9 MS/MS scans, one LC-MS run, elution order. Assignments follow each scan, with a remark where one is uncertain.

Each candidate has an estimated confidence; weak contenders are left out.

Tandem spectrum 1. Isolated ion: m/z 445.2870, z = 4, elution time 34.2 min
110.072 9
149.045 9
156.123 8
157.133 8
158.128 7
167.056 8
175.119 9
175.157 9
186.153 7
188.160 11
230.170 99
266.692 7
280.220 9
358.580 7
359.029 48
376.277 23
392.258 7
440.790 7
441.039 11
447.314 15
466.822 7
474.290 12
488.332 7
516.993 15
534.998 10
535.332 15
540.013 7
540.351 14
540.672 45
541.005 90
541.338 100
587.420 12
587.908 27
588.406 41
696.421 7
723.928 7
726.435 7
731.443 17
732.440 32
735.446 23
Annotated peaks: 230.170 intact tag, 376.277 y1, 447.314 y2, 587.420 b1, 441.039 p-H2O^4 isotope, 440.790 p-H2O^4, 358.580 b3^3
First choice: (+229.16)-K(+229.16)K(+229.16)EEEAK(+229.16)
Posterior probability: 90%
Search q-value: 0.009

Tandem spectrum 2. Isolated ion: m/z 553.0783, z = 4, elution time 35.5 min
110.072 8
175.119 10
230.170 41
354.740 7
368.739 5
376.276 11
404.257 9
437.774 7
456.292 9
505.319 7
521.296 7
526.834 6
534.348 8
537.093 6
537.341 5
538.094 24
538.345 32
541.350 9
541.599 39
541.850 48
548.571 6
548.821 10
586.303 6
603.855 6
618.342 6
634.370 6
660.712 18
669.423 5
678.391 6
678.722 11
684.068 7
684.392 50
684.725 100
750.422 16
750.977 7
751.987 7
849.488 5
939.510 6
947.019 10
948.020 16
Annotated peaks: 230.170 intact tag, 376.276 y1, 548.821 p-NH3^4, 437.774 b4^2, 505.319 y2, 548.571 p-H2O^4, 603.855 y6^2
First choice: (+229.16)-AK(+229.16)SEENTK(+229.16)EEK(+229.16)
Posterior probability: 90%
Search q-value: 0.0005

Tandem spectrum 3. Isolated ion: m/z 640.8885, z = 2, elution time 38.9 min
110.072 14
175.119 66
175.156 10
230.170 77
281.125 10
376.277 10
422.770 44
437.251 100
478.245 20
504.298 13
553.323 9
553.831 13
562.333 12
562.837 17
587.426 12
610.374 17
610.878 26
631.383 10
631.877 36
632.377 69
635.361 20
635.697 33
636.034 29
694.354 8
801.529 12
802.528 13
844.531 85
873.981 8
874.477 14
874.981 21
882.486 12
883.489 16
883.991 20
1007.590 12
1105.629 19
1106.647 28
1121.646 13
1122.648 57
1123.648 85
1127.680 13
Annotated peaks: 437.251 y3, 844.531 b4, 230.170 intact tag, 632.377 p-NH3^2, 175.119 y1, 422.770 b4^2, 631.877 p-H2O^2, 1106.647 b6, 504.298 b5^2, 553.831 b6^2, 1007.590 b5, 587.426 b1, 694.354 y6
First choice: (+229.16)-K(+229.16)AADYVR
Posterior probability: 80%

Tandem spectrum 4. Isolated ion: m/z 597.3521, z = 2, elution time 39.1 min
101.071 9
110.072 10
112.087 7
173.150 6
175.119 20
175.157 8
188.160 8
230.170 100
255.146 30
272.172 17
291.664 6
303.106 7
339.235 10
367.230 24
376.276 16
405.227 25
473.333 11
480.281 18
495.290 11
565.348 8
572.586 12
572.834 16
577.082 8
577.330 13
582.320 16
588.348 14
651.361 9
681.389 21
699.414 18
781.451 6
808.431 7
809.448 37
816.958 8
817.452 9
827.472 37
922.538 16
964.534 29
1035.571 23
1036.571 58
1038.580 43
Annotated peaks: 230.170 intact tag, 809.448 b5, 827.472 y7, 255.146 y2-NH3, 405.227 b5^2, 367.230 b1, 681.389 b4, 175.119 y1, 699.414 y6, 272.172 y2, 582.320 b3, 922.538 b6, 588.348 p-H2O^2, 495.290 b2, 110.072 Imm-H, 339.235 a1, 101.071 Imm-Q, 112.087 Imm-R-NH3, 781.451 a5
First choice: (+229.16)-HQSVQLPR
Posterior probability: 99%
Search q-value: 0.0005

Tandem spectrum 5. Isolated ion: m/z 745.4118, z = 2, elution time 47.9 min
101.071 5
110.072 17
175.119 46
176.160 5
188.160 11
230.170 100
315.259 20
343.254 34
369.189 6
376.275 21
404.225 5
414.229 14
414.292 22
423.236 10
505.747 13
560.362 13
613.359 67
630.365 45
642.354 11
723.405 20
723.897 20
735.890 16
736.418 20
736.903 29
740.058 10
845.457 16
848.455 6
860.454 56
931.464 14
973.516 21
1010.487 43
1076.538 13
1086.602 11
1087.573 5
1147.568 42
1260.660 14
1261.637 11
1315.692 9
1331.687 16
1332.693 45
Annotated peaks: 230.170 intact tag, 860.454 y7, 175.119 y1, 630.365 b4, 1147.568 y10, 343.254 b1, 736.903 p-NH3^2, 414.292 b2, 973.516 b7, 315.259 a1, 845.457 b6, 1076.538 y9, 1086.602 b8, 404.225 y3, 101.071 Imm-Q
First choice: (+229.16)-LATDNTQLQTR
Posterior probability: 99%
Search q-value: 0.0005

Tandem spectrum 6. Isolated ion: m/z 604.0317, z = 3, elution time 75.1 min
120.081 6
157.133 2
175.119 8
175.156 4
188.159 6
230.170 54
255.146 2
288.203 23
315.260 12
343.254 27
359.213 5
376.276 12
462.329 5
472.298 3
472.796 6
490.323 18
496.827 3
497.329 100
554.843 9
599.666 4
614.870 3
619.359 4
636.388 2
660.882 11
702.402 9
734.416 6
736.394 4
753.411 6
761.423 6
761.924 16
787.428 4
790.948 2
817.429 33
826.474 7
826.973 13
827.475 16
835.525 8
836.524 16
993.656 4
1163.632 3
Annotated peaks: 497.329 y4^2, 230.170 intact tag, 817.429 b5, 343.254 b1, 490.323 b2, 376.276 y1, 315.260 a1, 660.882 y7^2, 554.843 y5^2, 702.402 b4, 120.081 Imm-F, 734.416 y8^2, 462.329 a2, 993.656 y4
First choice: (+229.16)-LFPDDPYK(+229.16)K(+229.16)
Posterior probability: 95%
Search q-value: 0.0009

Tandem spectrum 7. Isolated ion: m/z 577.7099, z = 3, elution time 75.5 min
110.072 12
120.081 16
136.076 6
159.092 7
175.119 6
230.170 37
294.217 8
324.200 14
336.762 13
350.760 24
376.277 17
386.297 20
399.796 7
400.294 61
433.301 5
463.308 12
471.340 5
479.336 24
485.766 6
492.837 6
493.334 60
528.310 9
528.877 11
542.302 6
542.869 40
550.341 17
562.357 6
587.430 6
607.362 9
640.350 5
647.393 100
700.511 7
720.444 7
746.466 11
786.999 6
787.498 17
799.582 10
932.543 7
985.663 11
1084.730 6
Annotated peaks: 647.393 y4, 400.294 b3^2, 493.334 b4^2, 542.869 b5^2, 230.170 intact tag, 350.760 b2^2, 376.277 y1, 550.341 y3, 324.200 y4^2, 463.308 y2, 985.663 b4, 746.466 y5, 799.582 b3, 294.217 b1^2, 700.511 b2, 932.543 y6, 159.092 Imm-W, 587.430 b1, 1084.730 b5
First choice: (+229.16)-K(+229.16)LVWVPSSK(+229.16)
Posterior probability: 99%
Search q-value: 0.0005

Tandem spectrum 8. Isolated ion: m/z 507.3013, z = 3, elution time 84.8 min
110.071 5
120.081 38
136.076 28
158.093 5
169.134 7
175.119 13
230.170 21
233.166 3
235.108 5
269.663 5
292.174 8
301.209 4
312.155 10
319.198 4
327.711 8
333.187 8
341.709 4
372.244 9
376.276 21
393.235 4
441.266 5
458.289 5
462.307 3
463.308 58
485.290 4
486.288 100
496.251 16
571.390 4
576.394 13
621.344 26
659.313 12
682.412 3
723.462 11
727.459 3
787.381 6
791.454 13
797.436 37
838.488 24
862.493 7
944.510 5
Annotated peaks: 486.288 b3, 463.308 y2, 120.081 Imm-F, 797.436 b6, 838.488 y5, 230.170 intact tag, 376.276 y1, 576.394 y3, 723.462 y4, 312.155 PVD internal, 372.244 b2, 458.289 a3, 944.510 b7, 301.209 b1, 682.412 b5
First choice: (+229.16)-AANPVDFLSK(+229.16)
Posterior probability: 99%
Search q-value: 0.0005
Probably co-isolated: (+229.16)-YLDLGAYYSAR, charge 3, m/z 507.60; its peaks: 175.119 y1, 333.187 y3, 496.251 y4, 621.344 b3, 659.313 y5, 791.454 b5, 862.493 b6

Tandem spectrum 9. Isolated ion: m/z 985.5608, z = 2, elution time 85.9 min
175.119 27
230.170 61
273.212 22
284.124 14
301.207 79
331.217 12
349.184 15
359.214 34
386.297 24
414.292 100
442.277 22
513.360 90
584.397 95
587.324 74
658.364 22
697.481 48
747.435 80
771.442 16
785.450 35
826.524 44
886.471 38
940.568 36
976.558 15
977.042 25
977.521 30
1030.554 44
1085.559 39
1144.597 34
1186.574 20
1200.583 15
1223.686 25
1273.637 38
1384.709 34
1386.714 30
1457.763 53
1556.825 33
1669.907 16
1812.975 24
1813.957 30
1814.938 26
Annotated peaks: 414.292 b2, 584.397 b4, 513.360 b3, 747.435 y7, 301.207 b1, 230.170 intact tag, 1457.763 y14, 697.481 b5, 1030.554 y10, 826.524 b6, 1273.637 y12, 940.568 b7, 1144.597 y11, 1556.825 y15, 1386.714 y13, 175.119 y1, 1223.686 b10, 977.042 p-NH3^2, 386.297 a2, 273.212 a1, 1669.907 y16, 349.184 y3, 976.558 p-H2O^2, 284.124 PAD internal
First choice: (+229.16)-AIVAIENPADVSVISSR
Posterior probability: 99%
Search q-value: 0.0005

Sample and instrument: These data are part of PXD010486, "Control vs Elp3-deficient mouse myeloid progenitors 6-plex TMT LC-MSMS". Sample origin: Mus musculus. Sample conditions: material: bone marrow myeloid progenitor cells (Lineage- Sca1- Kit+); genotypes mixed: control (Elp3 floxed) and Elp3-deficient (Elp3 floxed vav-iCre), 3 each. The digestion used trypsin. MS used: Q Exactive.